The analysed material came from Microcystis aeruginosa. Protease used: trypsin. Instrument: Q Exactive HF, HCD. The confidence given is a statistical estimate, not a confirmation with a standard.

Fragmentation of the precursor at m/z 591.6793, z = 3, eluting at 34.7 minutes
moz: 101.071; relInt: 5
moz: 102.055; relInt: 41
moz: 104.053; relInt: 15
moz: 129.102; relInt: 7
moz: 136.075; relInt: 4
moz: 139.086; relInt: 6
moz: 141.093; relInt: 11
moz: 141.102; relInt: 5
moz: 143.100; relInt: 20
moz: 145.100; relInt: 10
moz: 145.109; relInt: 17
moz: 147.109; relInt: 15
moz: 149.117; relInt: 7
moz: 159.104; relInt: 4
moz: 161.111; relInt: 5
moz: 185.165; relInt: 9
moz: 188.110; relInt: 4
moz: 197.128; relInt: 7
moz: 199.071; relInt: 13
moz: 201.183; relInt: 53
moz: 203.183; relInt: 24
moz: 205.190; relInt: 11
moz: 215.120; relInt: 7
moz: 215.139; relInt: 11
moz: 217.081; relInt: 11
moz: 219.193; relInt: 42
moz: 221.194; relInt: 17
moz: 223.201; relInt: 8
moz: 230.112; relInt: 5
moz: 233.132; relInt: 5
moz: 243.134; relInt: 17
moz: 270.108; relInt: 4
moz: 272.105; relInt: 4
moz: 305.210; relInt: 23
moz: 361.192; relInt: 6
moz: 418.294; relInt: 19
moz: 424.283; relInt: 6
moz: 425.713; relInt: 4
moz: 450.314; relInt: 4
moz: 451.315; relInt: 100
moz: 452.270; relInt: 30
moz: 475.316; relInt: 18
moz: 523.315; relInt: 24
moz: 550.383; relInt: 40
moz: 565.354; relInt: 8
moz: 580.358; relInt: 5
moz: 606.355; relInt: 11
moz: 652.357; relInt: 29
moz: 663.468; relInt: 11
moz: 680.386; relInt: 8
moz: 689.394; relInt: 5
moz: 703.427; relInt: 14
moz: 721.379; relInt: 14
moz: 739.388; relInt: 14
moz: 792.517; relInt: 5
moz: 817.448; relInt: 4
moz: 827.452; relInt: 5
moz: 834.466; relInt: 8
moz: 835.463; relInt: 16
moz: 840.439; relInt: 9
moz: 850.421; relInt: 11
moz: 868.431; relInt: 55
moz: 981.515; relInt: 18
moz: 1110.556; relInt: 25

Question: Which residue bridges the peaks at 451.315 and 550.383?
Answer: It works out to 99.068, which fits valine (V) (residue mass 99.068).

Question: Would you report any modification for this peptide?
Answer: Yes. Reportable: an iTRAQ 8-plex tag on the N-terminus and an iTRAQ 8-plex tag on K10.

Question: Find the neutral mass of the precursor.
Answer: With 1.00728 as the proton mass, (m/z − 1.00728) × 3 = 1772.016 Da.

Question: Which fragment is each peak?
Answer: 102.06 is E immonium; 305.21 is intact tag; 424.28 is a1+; 451.32 is y1+; 523.32 is b2+; 550.38 is y2+; 652.36 is b3+; 663.47 is y3+; 721.38 is b4-H2O+; 739.39 is b4+; 840.44 is a5+; 850.42 is b5-H2O+; 868.43 is b5+; 981.52 is b6+; 1110.56 is b7+

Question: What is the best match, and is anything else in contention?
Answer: (+304.21)-FAESELELVK(+304.21)
Confidence: very high, 99%

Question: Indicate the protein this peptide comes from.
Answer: Photosystem I reaction center subunit IV (psaE, B0JLH8), residues 62 to 71.

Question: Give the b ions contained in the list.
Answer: b2, b3, b4, b5, b6 and b7.